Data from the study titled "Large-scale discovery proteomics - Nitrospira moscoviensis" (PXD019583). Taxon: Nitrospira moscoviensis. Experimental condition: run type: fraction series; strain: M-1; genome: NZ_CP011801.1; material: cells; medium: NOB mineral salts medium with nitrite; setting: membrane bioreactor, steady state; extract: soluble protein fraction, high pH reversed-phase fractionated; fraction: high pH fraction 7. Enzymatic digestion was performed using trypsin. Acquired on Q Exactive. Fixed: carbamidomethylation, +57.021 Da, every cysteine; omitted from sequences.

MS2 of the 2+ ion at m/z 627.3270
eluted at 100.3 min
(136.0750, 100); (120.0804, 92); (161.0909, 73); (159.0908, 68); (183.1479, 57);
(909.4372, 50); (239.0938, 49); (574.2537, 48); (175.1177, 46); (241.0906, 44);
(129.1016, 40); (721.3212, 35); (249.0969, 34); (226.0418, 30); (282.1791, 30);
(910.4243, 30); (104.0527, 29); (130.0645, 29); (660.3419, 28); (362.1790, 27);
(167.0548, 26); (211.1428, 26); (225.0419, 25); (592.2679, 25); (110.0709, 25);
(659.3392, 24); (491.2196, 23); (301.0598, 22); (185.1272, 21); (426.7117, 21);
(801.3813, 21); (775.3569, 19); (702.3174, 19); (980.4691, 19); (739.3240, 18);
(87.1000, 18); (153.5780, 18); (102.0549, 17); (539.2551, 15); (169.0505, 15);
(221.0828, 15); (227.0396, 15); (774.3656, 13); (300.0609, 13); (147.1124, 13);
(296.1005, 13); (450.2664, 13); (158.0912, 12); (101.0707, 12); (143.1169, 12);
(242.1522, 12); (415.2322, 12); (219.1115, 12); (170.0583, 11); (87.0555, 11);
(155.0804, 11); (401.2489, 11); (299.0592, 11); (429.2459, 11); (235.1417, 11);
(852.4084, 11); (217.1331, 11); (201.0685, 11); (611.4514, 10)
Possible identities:
1. (pyro)-QHIETFLGAIAA [0.99]
PTMs: cyclisation to pyroglutamate on the N-terminus
Formula: C58H88N14O17
Theoretical neutral mass: 1252.6452 Da
Precursor error: -4.6 ppm
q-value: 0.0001
Species: Nitrospira moscoviensis
Neutral mass: 1252.639 Da
Order not shown by the fragments: Q1-H2
Marked peaks:
161.09 y(2)
249.10 b(2)
362.18 b(3)
491.22 b(4)
592.27 b(5)
739.32 b(6)
852.41 b(7)
426.71 b(7)(2+)
909.44 b(8)
980.47 b(9)
574.25 b(5)-H2O
721.32 b(6)-H2O
101.07 imm Q
102.05 imm E
110.07 imm H
120.08 imm F